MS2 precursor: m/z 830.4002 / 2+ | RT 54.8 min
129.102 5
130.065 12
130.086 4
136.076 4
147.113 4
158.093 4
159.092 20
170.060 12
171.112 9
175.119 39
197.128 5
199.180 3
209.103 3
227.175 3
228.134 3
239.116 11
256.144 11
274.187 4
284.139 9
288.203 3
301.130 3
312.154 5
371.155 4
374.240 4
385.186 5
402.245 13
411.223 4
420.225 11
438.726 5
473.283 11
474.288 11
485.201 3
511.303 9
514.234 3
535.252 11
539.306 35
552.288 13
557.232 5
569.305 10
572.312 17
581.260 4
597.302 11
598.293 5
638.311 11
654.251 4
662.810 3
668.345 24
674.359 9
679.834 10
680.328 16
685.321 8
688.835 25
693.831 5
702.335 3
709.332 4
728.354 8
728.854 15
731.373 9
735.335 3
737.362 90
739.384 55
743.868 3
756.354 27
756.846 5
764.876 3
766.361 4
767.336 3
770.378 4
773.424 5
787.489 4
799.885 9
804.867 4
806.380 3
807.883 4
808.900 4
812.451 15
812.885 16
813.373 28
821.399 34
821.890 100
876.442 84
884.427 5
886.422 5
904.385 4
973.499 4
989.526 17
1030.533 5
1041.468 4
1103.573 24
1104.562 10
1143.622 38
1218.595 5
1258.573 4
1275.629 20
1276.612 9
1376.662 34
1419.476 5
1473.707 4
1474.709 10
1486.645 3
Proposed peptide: WPTGDNIHAEHQVR
Chance of being right: 0.99
Calculated monoisotopic mass: 1658.7914 Da
Explained intensity: 60%
Bonds covered: 13 of 13
Taxon: Homo sapiens
Residues whose order the peaks leave open: none
Ions assigned: 158.093 y1-NH3+, 159.092 W immonium, 175.119 y1+, 209.103 int HA, 228.134 int NI, 256.144 a2+, 274.187 y2+, 284.139 b2+, 371.155 int PTGD, 385.186 b3+, 402.245 y3+, 438.726 y7++, 485.201 int PTGDN, 539.306 y4+, 552.288 y9++, 557.232 b5+, 638.311 y11++, 654.251 b6-NH3+, 668.345 y5+, 679.834 y12-H2O++, 680.328 y12-NH3++, 688.835 y12++, 728.354 y13-H2O++, 728.854 y13-NH3++, 737.362 y13++, 739.384 y6+, 767.336 b7-NH3+, 821.399 p-H2O++, 821.890 p-NH3++, 876.442 y7+, 904.385 b8-NH3+, 989.526 y8+, 1103.573 y9+, 1218.595 y10+, 1376.662 y12+, 1473.707 y13+

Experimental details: The sample is from Homo sapiens. Conditions of this sample: run type: fraction series; strain: HEK293; material: cells; dose: 250 µg peptide; fraction: 06. Enzyme: trypsin. Ions fragmented via HCD.